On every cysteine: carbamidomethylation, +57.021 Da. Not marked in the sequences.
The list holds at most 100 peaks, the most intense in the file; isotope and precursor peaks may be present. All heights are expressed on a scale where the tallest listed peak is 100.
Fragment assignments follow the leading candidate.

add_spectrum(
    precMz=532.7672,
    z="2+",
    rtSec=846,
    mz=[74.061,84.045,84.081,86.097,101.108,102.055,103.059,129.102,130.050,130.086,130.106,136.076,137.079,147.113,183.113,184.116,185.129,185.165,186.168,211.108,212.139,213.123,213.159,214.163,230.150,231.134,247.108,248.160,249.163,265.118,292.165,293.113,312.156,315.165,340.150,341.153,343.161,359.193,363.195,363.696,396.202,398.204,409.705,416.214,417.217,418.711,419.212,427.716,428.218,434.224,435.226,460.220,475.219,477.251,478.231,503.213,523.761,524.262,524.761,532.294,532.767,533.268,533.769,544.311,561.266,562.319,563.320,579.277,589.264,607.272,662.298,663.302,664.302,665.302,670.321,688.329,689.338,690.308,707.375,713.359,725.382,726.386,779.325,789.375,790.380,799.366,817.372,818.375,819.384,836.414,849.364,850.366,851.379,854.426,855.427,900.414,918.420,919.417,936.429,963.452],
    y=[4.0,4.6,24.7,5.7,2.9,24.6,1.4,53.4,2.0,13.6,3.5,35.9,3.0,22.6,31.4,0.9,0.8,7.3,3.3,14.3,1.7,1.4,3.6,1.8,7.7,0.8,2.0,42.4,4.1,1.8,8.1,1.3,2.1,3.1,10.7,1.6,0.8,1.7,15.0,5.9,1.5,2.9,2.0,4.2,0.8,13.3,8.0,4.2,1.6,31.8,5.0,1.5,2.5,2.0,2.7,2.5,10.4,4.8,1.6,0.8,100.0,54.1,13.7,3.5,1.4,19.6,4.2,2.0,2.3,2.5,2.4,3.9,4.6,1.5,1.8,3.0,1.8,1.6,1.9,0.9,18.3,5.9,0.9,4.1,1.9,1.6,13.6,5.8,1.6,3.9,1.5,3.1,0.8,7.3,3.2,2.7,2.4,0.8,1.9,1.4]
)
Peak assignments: 147.113: y1 +K | 248.160: y2 +T | 434.224: y4 +GE | 562.319: y5 +K | 725.382: y6 +Y | 363.195: y6^2+ | 854.426: y7 +E | 427.716: y7^2+ | 477.251: y8^2+ +V | 211.108: b2 +(-17.03)-QV | 340.150: b3 +E | 503.213: b4 +Y | 688.329: b6 +KG | 817.372: b7 +E | 918.420: b8 +T | 129.102: y1-18 | 130.086: y1-17 | 230.150: y2-18 | 231.134: y2-17 | 359.193: y3-18 | 416.214: y4-18 | 544.311: y5-18 | 707.375: y6-18 | 836.414: y7-18 | 418.711: y7-18^2+ | 670.321: b6-18 | 799.366: b7-18 | 900.414: b8-18 | 84.045: a1 | 183.113: a2 | 312.156: a3 | 475.219: a4 | 789.375: a7 | 523.761: parent-18^2+ | 532.767: parent^2+ | 265.118: int EY-28 | 292.165: int YK | 293.113: int EY | 315.165: int KGE | 478.231: int EYKG | 74.061: imm T | 84.081: imm K-17 | 101.108: imm K | 102.055: imm E | 136.076: imm Y | 103.059: imm E isotope | 130.106: y1-18 isotope | 137.079: imm Y isotope | 184.116: a2 isotope | 249.163: y2 isotope | 341.153: b3 isotope | 363.696: y6^2+ isotope | 417.217: y4-18 isotope | 419.212: y7-18^2+ isotope | 428.218: y7^2+ isotope | 435.226: y4 isotope | 524.262: parent-18^2+ isotope | 524.761: parent-18^2+ 2nd isotope | 533.268: parent^2+ isotope | 533.769: parent^2+ 2nd isotope | 563.320: y5 isotope | 689.338: b6 isotope | 726.386: y6 isotope | 790.380: a7 isotope | 818.375: b7 isotope | 819.384: b7 2nd isotope | 855.427: y7 isotope | 919.417: b8 isotope
Candidate sequences:
1. (-17.03)-QVEYKGETK - confident, 99%
PTMs: cyclisation to pyroglutamate on the N-terminus
Formula: C47H73N11O17
Error: +1.2 ppm
Bonds covered: 8 of 8
Measured neutral mass: 1063.520 Da
Order not shown by the fragments: none

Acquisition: The material is from Homo sapiens. The sample: run type: fraction series; strain: MHCC97H; material: cells; health: hepatocellular carcinoma; method: Q Exactive, data-dependent LC-MS/MS; fraction: fraction 15. Precursor fragmentation: HCD.